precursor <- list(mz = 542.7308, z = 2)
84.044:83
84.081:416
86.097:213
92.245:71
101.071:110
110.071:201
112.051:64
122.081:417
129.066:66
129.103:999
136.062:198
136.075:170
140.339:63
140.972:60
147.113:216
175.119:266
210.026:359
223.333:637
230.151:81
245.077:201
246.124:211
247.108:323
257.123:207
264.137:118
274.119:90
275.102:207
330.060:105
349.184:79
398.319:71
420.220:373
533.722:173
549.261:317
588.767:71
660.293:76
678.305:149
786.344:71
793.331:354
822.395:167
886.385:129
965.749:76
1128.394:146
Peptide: QYDEEASSR - 99%
Molecular formula: C43H65N13O20
Theoretical neutral mass: 1083.4469 Da
Precursor error: +0.2 ppm
Matched intensity: 31%
Bonds covered: 6 of 8
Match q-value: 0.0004
Organism: Saccharomyces cerevisiae
Ions assigned: imm E-H2O 84.04 | a1 101.07 | imm Y 136.08 | y1 175.12 | a2 264.14 | b2-H2O 274.12 | b2-NH3 275.10 | y3 349.18 | y4 420.22 | p-H2O^2 533.72 | y5 549.26 | y6-H2O 660.29 | y6 678.31 | y7 793.33

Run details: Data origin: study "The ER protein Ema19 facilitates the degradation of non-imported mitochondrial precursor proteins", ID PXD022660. The study covers Chlamydomonas reinhardtii and Saccharomyces cerevisiae. The sample: material: cell lysate; medium: full medium with 2% glucose; extract: GFP-Trap co-immunoprecipitation, on-bead tryptic digest. The enzyme used for digestion was trypsin. Instrument for these spectra: Q Exactive HF. Fragment peaks have been charge-reduced to 1+ wherever their charge could be determined.